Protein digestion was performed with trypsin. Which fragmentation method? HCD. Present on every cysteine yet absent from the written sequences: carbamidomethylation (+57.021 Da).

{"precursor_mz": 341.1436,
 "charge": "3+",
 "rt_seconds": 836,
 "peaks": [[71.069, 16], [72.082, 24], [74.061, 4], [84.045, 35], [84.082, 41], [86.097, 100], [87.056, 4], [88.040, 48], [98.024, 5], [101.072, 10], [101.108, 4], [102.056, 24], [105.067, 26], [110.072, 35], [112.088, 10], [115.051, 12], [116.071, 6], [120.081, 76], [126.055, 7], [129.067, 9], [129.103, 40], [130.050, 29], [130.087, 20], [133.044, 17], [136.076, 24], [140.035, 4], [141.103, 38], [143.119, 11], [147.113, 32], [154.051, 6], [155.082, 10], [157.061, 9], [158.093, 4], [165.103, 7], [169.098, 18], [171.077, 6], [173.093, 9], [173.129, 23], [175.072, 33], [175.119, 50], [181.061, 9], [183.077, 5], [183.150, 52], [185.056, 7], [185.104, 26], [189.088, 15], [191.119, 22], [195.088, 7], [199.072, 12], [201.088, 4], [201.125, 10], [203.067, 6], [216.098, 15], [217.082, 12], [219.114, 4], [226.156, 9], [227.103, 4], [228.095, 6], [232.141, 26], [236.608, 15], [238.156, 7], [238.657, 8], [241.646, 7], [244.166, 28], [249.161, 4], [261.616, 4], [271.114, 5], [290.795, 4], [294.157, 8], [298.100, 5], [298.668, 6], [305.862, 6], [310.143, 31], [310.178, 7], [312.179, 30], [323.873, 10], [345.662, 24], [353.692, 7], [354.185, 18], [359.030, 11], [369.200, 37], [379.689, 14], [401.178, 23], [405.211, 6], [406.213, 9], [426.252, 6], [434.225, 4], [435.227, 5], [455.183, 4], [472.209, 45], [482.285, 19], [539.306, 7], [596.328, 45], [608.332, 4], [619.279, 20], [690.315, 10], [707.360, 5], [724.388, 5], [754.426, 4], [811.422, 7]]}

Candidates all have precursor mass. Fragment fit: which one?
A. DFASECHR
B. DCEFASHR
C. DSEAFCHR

C. Compare the matched b and y ions: 4 for A, 2 for B and 9 for C.

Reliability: 99%
Marked peaks:
  84.045 E-H2O immonium
  88.040 a1+
  102.056 E immonium
  110.072 H immonium
  112.088 R-NH3 immonium
  120.081 F immonium
  133.044 C(cam) immonium
  158.093 y1-NH3+
  175.072 a2+
  175.119 y1+
  185.056 b2-H2O+
  203.067 b2+
  228.095 y3-NH3++
  236.608 y3++
  310.143 y4++
  312.179 y2+
  345.662 y5++
  401.178 y6-H2O++
  455.183 y3-NH3+
  472.209 y3+
  619.279 y4+
  690.315 y5+